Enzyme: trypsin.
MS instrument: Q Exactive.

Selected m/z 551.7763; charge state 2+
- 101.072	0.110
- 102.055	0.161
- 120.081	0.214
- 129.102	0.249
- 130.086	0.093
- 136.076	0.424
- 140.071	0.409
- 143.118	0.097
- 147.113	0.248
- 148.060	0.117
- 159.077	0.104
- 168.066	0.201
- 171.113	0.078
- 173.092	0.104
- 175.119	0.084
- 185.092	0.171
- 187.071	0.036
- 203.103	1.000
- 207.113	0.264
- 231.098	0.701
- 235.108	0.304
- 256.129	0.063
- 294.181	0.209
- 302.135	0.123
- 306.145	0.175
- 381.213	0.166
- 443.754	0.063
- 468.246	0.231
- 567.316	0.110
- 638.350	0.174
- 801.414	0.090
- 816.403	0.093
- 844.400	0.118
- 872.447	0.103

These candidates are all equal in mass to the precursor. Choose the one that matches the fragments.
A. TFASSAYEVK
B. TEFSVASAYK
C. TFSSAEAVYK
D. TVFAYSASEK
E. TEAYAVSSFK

The answer is E.

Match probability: 99%
Identified fragments:
Imm-E	102.055
Imm-F	120.081
y1-H2O	129.102
y1-NH3	130.086
Imm-Y	136.076
int. AV-CO	143.118
y1	147.113
int. AV	171.113
a2	203.103
int. AY-CO	207.113
b2	231.098
int. AY	235.108
y2	294.181
b3	302.135
int. AYA	306.145
y3	381.213
y4	468.246
y5	567.316
y6	638.350
y7	801.414
y8	872.447